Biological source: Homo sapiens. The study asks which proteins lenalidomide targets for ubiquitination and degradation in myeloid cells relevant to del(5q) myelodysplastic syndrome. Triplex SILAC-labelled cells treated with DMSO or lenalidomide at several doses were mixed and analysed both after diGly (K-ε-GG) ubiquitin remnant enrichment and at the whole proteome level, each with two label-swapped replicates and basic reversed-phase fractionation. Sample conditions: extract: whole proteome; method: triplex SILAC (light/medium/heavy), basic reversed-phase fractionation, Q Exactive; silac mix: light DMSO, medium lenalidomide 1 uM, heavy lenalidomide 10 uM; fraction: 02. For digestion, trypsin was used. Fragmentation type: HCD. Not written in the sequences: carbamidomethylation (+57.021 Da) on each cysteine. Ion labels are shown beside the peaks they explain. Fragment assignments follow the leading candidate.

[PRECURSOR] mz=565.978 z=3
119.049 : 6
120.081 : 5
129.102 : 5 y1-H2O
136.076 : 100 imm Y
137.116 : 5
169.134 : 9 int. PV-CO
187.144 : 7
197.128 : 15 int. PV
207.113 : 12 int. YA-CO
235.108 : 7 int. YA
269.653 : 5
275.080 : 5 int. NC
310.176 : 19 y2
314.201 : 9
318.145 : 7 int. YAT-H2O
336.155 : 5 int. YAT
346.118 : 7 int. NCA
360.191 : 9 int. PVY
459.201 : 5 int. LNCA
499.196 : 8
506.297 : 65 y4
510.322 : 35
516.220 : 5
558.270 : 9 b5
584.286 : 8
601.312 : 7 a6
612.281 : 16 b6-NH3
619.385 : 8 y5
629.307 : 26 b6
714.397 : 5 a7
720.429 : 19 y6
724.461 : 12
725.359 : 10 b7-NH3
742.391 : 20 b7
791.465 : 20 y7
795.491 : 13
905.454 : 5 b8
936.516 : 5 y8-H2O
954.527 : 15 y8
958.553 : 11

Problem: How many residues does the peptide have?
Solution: It has 15 residues.

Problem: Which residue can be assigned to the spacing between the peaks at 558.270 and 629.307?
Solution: It works out to 71.037, which fits alanine (A) (residue mass 71.037).

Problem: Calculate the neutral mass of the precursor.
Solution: 1694.912 Da, obtained as 3 × (m/z − 1.00728).

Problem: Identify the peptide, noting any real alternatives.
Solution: LGLNCAIYATIPVYK
Confidence in the match: 99%
Other possibilities: n/a

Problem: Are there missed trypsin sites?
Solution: Missed sites: 0.

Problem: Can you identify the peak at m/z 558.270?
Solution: Peak at m/z 558.270, assigned b5: the first 5 residues (LGLNC), charge 1+.

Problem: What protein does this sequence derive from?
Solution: Cleavage and polyadenylation specificity factor subunit 2 (CPSF2, Q9P2I0), residues 78 to 92.

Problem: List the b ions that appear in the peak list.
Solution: b5, b6, b7 and b8.